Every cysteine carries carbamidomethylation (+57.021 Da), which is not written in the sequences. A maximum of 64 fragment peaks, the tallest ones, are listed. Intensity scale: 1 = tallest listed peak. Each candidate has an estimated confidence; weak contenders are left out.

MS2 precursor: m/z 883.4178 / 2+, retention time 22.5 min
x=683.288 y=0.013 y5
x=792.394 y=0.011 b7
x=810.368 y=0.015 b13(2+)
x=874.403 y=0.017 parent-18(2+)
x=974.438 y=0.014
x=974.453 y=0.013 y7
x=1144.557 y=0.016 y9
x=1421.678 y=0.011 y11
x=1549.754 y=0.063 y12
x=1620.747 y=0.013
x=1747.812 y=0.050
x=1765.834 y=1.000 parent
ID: TDKNYGIYKEEYDK
Certainty: probable, 90%
PTMs: none
Precursor mass error: +0.2 ppm
Share of listed intensity explained: 94%
Cleavages seen: 6 of 13
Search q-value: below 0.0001
Measured neutral mass: 1764.821 Da
Order not fixed by the main ion series: T1-D2, N4-Y5, G6-I7, Y8-K9, E10-D13

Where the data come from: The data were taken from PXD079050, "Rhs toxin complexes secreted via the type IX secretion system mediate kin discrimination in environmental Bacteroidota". Origin (species): Chryseobacterium nematophagum. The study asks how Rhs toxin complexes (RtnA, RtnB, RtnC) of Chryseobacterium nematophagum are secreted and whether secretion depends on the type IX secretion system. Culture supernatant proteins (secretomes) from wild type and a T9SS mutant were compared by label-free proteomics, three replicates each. Conditions of this sample: material: culture supernatant (secreted proteins); genotype: wild type; time: overnight culture; extract: TCA precipitation. Proteins were cut into peptides with trypsin. Spectra from timsTOF HT.